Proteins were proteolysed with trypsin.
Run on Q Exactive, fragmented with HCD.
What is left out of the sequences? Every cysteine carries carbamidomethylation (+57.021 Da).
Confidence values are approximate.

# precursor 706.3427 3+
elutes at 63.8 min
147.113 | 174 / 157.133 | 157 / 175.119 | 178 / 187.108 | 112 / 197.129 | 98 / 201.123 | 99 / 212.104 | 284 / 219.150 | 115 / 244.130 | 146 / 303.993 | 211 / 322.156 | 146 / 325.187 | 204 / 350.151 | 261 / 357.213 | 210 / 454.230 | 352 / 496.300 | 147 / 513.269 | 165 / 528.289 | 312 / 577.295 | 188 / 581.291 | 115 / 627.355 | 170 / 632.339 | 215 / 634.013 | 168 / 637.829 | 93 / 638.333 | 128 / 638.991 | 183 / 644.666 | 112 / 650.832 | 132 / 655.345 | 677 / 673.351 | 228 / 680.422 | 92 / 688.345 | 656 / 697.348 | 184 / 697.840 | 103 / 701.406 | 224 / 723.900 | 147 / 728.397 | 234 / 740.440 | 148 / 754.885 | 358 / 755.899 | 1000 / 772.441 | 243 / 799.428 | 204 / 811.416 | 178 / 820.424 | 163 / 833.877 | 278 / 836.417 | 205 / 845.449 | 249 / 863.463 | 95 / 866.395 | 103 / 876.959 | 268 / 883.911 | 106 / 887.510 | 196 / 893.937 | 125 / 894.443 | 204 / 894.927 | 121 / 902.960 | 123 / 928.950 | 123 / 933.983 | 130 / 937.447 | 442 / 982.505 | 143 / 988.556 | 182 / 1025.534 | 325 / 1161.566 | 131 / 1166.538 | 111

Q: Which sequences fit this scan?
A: SGVSDYYALDDNHALHLAR
Match confidence: 0.99

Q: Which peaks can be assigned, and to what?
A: 175.119 is y(1), 496.300 is y(4), 680.422 is y(6), 1161.566 is y(10), 581.291 is y(10) 2+, 637.829 is y(11) 2+, 673.351 is y(12) 2+, 754.885 is y(13) 2+, 836.417 is y(14) 2+, 893.937 is y(15) 2+, 937.447 is y(16) 2+, 244.130 is b(3), 638.333 is y(11) 2+ 13C, 894.443 is y(15) 2+ 13C